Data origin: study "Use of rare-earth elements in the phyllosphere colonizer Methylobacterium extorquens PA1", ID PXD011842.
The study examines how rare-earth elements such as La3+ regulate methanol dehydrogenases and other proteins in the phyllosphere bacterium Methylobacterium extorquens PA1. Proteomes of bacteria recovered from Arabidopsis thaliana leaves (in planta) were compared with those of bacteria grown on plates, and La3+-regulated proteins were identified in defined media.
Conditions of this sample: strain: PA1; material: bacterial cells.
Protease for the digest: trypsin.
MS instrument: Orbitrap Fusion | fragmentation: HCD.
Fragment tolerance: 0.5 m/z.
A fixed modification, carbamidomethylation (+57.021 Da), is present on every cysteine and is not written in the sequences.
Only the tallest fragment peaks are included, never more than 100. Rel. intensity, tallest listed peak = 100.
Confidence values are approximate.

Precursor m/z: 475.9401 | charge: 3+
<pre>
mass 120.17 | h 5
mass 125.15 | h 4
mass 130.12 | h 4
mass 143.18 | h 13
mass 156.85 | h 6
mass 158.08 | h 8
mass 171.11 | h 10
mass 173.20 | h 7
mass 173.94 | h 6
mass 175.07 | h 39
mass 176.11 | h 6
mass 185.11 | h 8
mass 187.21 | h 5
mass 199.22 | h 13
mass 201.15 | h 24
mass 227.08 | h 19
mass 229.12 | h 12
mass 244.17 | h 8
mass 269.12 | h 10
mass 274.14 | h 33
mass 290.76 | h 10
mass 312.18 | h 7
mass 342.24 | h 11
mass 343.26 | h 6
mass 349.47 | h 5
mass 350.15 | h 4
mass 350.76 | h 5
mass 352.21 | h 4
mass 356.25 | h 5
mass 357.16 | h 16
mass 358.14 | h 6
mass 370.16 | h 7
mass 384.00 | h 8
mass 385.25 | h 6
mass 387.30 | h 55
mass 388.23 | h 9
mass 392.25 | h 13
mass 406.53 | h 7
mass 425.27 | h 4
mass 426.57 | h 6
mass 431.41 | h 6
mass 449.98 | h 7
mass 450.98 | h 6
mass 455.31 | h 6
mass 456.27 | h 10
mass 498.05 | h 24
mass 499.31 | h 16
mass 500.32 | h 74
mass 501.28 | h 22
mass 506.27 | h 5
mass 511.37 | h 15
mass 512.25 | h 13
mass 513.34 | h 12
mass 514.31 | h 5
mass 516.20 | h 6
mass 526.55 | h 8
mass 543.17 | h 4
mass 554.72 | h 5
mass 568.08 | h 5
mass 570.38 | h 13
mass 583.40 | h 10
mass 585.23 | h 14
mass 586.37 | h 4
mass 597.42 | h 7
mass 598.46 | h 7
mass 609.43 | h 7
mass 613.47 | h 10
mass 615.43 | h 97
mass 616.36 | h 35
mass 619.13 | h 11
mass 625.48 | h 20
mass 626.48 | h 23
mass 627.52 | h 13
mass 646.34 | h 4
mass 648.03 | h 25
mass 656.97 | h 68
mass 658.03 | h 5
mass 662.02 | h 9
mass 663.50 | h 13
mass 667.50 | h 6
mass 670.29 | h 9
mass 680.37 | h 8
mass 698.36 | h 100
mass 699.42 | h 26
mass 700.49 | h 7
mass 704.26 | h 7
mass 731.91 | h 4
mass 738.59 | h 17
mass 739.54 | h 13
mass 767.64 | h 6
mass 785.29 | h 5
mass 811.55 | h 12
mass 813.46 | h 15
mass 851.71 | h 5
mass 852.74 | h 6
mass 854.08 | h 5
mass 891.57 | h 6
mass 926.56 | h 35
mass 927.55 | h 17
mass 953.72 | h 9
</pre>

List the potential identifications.
LSRPEDIDLLVR
Estimated probability: 0.99

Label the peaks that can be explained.
158.08 is y1-NH3 | 173.20 is a2 | 175.07 is y1 | 201.15 is b2 | 274.14 is y2 | 357.16 is b3 | 387.30 is y3 | 388.23 is y3 isotope | 500.32 is y4 | 501.28 is y4 isotope | 511.37 is b9-H2O^2+ | 583.40 is b5 | 597.42 is y5-H2O | 613.47 is y10^2+ | 615.43 is y5 | 616.36 is y5 isotope | 626.48 is b11^2+ | 656.97 is y11^2+ | 698.36 is b6 | 699.42 is b6 isotope | 811.55 is b7 | 926.56 is b8 | 927.55 is b8 isotope

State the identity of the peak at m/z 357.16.
m/z 357.16 is due to b3, that is, the first 3 residues (LSR), charge 1+.

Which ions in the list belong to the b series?
b2, b3, b5, b6, b7, b8 and b11.